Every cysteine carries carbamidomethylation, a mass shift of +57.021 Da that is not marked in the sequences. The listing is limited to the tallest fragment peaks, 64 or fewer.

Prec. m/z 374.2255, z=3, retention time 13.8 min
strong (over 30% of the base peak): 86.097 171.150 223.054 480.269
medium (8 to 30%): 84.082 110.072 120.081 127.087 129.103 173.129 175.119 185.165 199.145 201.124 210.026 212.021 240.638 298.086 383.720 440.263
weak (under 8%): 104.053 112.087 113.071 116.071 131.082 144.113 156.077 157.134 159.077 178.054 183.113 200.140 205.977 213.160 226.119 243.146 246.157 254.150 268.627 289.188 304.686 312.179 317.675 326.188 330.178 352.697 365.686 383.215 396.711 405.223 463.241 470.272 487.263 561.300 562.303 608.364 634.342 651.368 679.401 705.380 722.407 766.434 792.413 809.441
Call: VVLSAK(+43.01)PAHR, 85%
Mods: carbamylation on K6
Formula: C49H85N17O13
Mass error: +3.0 ppm
Share of listed intensity explained: 56%
Bonds covered: 8 of 9
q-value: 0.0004
From protein: Phosphoribosylformylglycinamidine synthase subunit PurL (purL, A0A0S4KUH1)
Position in protein: 675-684
Organism: Candidatus Nitrospira
Measured neutral mass: 1119.655 Da
Residues whose order the peaks leave open: none
Peaks accounted for: {"imm(L/I)": 86.097, "imm(H)": 110.072, "imm(R-NH3)": 112.087, "internal SA-CO": 131.082, "internal SA": 159.077, "a2": 171.150, "internal LS-CO": 173.129, "y1": 175.119, "internal LS-H2O": 183.113, "internal VL-CO": 185.165, "b2": 199.145, "internal LS": 201.124, "internal VL": 213.160, "y4^2+": 240.638, "internal AK(+43.01)": 243.146, "y2": 312.179, "y5-NH3^2+": 317.675, "y5^2+": 326.188, "internal SAK(+43.01)": 330.178, "y3": 383.215, "y7-NH3^2+": 396.711, "y7^2+": 405.223, "y4-NH3": 463.241, "y4": 480.269, "y5-NH3": 634.342, "y5": 651.368, "y6-NH3": 705.380, "y6": 722.407, "y7-NH3": 792.413, "y7": 809.441}

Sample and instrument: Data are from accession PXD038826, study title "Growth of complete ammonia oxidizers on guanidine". The sample derives from Candidatus Nitrospira inopinata. Cleavage enzyme: trypsin. Tandem mass spectra were obtained on Q Exactive HF by means of HCD fragmentation.